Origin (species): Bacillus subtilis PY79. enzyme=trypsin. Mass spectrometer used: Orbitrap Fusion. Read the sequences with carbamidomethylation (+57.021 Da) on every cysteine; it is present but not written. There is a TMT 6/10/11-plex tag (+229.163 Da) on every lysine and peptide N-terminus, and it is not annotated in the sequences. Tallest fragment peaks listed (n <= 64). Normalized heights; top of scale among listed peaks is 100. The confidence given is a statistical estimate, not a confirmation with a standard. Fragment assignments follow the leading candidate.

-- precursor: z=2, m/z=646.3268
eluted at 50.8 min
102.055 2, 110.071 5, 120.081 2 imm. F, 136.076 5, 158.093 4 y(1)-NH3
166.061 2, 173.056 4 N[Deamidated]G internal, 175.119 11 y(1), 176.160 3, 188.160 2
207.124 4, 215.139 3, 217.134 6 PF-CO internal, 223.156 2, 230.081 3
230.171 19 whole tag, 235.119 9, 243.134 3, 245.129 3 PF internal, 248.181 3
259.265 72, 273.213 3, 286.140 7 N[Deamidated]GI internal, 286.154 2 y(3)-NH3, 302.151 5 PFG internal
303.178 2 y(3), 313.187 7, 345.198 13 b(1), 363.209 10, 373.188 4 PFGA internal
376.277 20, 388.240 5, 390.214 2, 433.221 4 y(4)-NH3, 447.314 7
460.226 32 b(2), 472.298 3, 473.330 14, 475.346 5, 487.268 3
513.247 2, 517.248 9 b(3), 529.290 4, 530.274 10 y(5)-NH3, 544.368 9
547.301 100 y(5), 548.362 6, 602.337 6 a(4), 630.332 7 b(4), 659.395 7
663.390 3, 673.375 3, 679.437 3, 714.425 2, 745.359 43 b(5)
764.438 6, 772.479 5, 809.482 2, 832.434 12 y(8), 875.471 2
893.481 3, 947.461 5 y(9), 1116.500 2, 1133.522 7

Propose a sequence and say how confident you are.
DN[Deamidated]GIDPFGAR [99%]

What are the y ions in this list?
y1, y3, y5, y8 and y9.

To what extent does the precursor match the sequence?
Against the calculated m/z of 646.3276, the error is -1.3 ppm.